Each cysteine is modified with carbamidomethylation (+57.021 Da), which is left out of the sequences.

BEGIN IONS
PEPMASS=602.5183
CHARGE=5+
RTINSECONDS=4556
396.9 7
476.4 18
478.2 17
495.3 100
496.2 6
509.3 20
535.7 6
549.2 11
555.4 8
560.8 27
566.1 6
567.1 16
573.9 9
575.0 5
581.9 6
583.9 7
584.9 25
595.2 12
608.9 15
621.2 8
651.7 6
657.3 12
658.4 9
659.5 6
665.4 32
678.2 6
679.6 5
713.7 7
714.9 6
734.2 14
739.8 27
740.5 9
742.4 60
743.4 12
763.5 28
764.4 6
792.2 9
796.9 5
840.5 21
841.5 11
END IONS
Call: HIADLAGNPDLVLPVPAFNVIN(deam)GGSHAGNK, 0.50; HIADLAGNPDLVLPVPAFN(deam)VINGGSHAGNK, 0.20; HIADLAGNPDLVLPVPAFNVINGGSHAGN(deam)K, 0.10
Neutral mass: 3007.555 Da
Peak assignments under the best match:
| m/z | ion |
|---|---|
| 495.3 | y15+++ |
| 742.4 | y15++ |
| 665.4 | b13++ |
| 763.5 | b15++ |
| 560.8 | y17+++ |
| 584.9 | y12++ |
| 840.5 | y17++ |
| 509.3 | y5-NH3 |
| 608.9 | b12++ |
| 595.2 | y6-H2O |
| 792.2 | y16++ or b8 |
| 621.2 | b6 |
| 396.9 | b8++ |
| 678.2 | b7 |

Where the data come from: The digesting enzyme was trypsin. Note that fragmentation was by CID. Fragment m/z values are accurate only to about 0.5.